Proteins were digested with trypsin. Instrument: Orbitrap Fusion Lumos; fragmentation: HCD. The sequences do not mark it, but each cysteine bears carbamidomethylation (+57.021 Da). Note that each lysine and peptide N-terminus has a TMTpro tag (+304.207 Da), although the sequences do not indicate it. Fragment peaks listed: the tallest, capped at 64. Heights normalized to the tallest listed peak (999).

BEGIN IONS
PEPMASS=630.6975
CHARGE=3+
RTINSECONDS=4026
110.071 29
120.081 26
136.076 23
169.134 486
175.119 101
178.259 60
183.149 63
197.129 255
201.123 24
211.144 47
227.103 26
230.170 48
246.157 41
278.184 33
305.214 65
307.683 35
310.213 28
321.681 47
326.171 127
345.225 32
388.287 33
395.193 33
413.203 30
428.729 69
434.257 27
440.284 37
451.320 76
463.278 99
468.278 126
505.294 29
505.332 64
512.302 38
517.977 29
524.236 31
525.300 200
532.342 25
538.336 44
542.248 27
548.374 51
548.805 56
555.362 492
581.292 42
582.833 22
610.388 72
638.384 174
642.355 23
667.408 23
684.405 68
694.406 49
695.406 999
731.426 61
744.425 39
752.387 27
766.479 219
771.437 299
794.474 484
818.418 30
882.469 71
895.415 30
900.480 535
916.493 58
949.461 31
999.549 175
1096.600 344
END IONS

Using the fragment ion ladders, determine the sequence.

Since the precursor at m/z 630.6975 has charge 3+, its neutral mass is 1889.071 Da.

y series read C-terminus first; origin at water plus a proton (19.018):
y1 175.119: +156.101 = R
y2 246.157: +71.038 = A
y3 345.225: +99.068 = V
y5 555.362: +210.137 = perhaps L/I + P (order unknown)
y6 684.405: +129.043 = E
y7 771.437: +87.032 = S
y8 900.480: +129.043 = E
y9 999.549: +99.069 = V
y10 1096.600: +97.051 = P
Subtracting the last y ion from MH+: 793.48 = a gap of unknown composition

b ions read from the N-terminal end; the starting point is a proton (1.007):
b1 468.278: +467.271 = Y with the terminal +304.21
b2 525.300: +57.022 = G
b3 638.384: +113.084 = L/I
b4 695.406: +57.022 = G
b5 794.474: +99.068 = V

These singly charged ions give only part of the sequence: YGLGVPVESE[210.137 Da]VAR. Mass does not tell L from I, so L stands for either.

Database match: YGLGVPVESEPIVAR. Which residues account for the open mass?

PI accounts for the 210.137 gap (calc. 210.137).
Peptide mass: 1889.058 Da (calculated).

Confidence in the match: 0.99
Marked peaks:
  175.119 y1
  246.157 y2
  345.225 y3
  555.362 y5
  278.184 y5^2
  684.405 y6
  771.437 y7
  900.480 y8
  999.549 y9
  1096.600 y10
  548.805 y10^2
  468.278 b1
  525.300 b2
  638.384 b3
  695.406 b4
  794.474 b5
  538.336 y5-NH3
  882.469 y8-H2O
  440.284 a1
  610.388 a3
  667.408 a4
  766.479 a5
  169.134 VP-CO internal
  183.149 PI-CO internal
  197.129 VP internal
  211.144 PI internal
  227.103 EP internal
  310.213 PIV internal
  326.171 PVE internal
  413.203 PVES internal
  542.248 PVESE internal
  136.076 immonium Y
  305.214 whole tag